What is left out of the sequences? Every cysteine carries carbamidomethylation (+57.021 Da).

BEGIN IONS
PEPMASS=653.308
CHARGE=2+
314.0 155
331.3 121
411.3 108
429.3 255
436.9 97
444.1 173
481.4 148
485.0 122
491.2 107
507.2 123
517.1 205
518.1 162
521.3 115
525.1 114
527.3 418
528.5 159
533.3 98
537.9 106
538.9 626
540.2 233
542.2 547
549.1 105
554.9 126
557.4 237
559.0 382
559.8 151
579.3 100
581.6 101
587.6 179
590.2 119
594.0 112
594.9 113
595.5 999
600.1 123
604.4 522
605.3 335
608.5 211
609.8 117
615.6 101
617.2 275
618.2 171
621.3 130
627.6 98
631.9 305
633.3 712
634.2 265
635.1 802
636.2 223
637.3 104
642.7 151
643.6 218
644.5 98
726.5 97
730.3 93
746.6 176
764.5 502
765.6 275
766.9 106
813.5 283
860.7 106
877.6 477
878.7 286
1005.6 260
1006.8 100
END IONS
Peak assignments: {"542.2": "y4", "813.5": "y7", "764.5": "b7", "877.6": "b8", "1005.6": "b9", "557.4": "y5-H3PO4", "604.4": "p-H3PO4^2", "765.6": "b7 13C", "878.7": "b8 13C", "1006.8": "b9 13C"}
Candidate peptides:
1. EHILSALLQS[+79.9663]D [very high]
Monoisotopic mass: 1304.6013 Da
Intensity explained: 24%
Residues the ladder does not order: E1-L4, S5-L7, S10-D11

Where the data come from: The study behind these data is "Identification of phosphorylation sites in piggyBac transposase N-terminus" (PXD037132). The sample originates from Homo sapiens. Sample conditions: material: purified piggyBac transposase (excised gel band); extract: in-gel AspN digest. Instrument = LTQ Orbitrap Velos. The fragment scans are low resolution (about ±0.5 m/z).